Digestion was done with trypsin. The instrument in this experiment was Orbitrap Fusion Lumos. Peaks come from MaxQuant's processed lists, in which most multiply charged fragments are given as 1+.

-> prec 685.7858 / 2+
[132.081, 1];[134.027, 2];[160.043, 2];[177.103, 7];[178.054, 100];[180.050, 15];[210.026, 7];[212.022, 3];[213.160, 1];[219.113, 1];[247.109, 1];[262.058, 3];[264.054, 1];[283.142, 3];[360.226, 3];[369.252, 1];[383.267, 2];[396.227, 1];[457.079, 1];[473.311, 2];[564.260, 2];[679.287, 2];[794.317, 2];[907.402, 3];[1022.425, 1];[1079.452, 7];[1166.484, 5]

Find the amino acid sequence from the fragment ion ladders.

In neutral form, the 2+ precursor at m/z 685.7858 has a mass of 1369.557 Da.

The y-ion series, read from the C-terminus, with a start of 19.018 (water plus a proton):
y ion 564.260: +545.242 = a gap, not read here
y ion 679.287: +115.027 = D
y ion 794.317: +115.030 = D
y ion 907.402: +113.085 = L/I
y ion 1022.425: +115.023 = D
y ion 1079.452: +57.027 = G
y ion 1166.484: +87.032 = S
End of the y ladder to MH+: 204.08 = F with the terminal +57.02

Result: (cam)-FSGDLDD{545.242}, incomplete where a mass is shown. I and L are not distinguished.

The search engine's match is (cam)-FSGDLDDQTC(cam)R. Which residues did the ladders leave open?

545.242 = QTC(cam)R (calculated 545.238)
The peptide's calculated mass is 1369.557 Da.

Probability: 90%
Annotation: [(177.103, "a1"), (564.260, "y4"), (679.287, "y5"), (794.317, "y6"), (907.402, "y7"), (1022.425, "y8"), (1079.452, "y9"), (1166.484, "y10")]